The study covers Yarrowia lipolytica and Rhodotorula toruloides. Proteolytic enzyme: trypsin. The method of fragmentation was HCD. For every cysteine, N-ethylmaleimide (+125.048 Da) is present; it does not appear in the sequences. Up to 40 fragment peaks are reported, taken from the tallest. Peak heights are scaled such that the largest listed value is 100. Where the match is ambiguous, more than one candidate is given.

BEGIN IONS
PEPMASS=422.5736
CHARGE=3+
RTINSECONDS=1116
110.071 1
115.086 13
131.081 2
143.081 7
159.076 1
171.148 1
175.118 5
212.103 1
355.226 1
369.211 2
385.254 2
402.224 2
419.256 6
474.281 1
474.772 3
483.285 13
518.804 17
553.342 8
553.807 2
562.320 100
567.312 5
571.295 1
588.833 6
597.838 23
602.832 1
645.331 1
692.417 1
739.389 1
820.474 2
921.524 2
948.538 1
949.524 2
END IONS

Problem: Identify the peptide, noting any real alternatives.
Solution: {"AASAQQRPAPLR": 0.99}

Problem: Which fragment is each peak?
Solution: 115.086 a2; 131.081 int(AS-CO); 143.081 b2; 159.076 int(AS); 175.118 y1; 212.103 b3-H2O; 355.226 y6++; 385.254 y3; 419.256 y7++; 474.772 y8-NH3++; 483.285 y8++; 518.804 y9++; 553.342 y5; 553.807 y10-NH3++; 562.320 y10++; 588.833 y11-H2O++; 597.838 y11++; 692.417 y6-NH3; 820.474 y7-NH3; 948.538 y8-NH3

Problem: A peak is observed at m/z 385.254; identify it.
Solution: The ion y3 accounts for m/z 385.254: the last 3 residues (PLR), charge 1+.

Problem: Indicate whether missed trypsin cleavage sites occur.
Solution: No missed cleavages.

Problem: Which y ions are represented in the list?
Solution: y1, y3, y5, y6, y7, y8, y9, y10 and y11.